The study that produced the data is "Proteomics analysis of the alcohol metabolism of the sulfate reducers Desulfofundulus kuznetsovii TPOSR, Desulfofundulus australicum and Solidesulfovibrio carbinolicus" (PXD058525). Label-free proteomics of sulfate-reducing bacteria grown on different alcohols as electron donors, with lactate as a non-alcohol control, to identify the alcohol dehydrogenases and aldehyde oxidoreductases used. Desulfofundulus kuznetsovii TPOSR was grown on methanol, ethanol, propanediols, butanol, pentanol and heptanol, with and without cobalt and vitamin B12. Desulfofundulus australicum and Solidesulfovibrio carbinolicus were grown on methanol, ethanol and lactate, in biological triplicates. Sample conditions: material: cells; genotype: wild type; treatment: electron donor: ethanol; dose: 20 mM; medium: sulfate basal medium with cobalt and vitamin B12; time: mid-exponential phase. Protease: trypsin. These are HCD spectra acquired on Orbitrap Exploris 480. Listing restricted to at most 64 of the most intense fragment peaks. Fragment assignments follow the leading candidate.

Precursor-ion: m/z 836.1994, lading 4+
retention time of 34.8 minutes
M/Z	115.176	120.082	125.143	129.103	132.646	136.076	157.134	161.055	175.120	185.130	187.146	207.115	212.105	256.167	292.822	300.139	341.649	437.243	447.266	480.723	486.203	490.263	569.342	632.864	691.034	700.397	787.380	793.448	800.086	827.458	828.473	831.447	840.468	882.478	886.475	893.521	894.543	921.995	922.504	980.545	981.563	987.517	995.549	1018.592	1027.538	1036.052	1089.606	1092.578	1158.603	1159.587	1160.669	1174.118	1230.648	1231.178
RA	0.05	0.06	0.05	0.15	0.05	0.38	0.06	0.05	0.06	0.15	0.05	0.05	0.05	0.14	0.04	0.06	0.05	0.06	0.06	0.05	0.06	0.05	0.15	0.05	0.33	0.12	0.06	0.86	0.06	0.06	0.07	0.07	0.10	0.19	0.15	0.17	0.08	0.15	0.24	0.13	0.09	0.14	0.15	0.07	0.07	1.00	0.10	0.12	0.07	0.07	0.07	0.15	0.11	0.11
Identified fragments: 136.076 (immonium Y) | 157.134 (a2) | 175.120 (y1) | 185.130 (b2) | 256.167 (b3) | 300.139 (internal PMA) | 486.203 (internal PMAAD) | 691.034 (y19+++) | 700.397 (y6) | 793.448 (y14++) | 882.478 (b9) | 886.475 (y16++) | 921.995 (y17++) | 922.504 (y17++ M+1) | 987.517 (y18++) | 995.549 (b10) | 1027.538 (y19-NH3++) | 1036.052 (y19++) | 1092.578 (y20++) | 1158.603 (b11) | 1174.118 (y21++) | 1230.648 (y22++)
Assignment: LAAVGQENVLYLPMAADPAVHRPLDLSPVER
Confidence in the match: 0.90
Lower-ranked matches: none in contention
PTMs: none | Molecular formula: C149H241N41O44S | Calculated monoisotopic mass: 3340.7602 Da | Mass error: +2.5 ppm | Protein: Spore protein YkvP/CgeB glycosyl transferase-like domain-containing protein (C3Y92_13345, A0A4P6HLS8) | Neutral mass: 3340.768 Da | Order not fixed by the main ion series: L1-A2, V4-V9, A16-D17, P18-D25, L26-E30